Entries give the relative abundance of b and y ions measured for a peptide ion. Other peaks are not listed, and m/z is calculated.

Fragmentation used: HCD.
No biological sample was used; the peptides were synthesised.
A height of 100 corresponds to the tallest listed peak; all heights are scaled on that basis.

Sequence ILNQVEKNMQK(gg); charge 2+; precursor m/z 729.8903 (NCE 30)
227.175 36 b2
261.156 100 y1
341.218 17 b3
389.214 16 y2
446.221 6 y6^2
469.277 16 b4
520.255 17 y3
559.785 15 y8^2
568.345 11 b5
616.806 21 y9^2
634.298 7 y4
673.348 20 y10^2
762.393 26 y5
891.435 49 y6
939.526 10 b8
990.504 38 y7
1070.566 14 b9
1118.562 14 y8
1198.625 23 b10
1232.605 28 y9

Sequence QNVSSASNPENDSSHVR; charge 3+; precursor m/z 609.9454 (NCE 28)
175.119 11 y1
243.109 24 b2
274.187 2 y2
293.159 4 y5^2
342.177 13 b3
350.672 2 y6^2
407.694 6 y7^2
411.246 2 y3
498.278 4 y4
516.241 2 b5
520.741 100 y9^2
577.763 17 y10^2
585.310 15 y5
587.278 2 b6
621.279 20 y11^2
656.797 19 y12^2
674.310 2 b7
700.313 40 y13^2
743.829 51 y14^2
777.824 5 b15^2
788.353 9 b8
793.364 14 y15^2
814.380 46 y7
943.423 11 y8
1040.476 52 y9
1154.518 4 y10
1241.551 1 y11

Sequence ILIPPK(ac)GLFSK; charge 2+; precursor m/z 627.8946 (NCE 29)
227.175 59 b2
234.145 1 y2
340.259 6 b3
409.742 3 y7^2
458.269 100 y8^2
514.811 7 y9^2
721.424 1 y6
818.477 9 y7
915.530 81 y8
1028.614 8 y9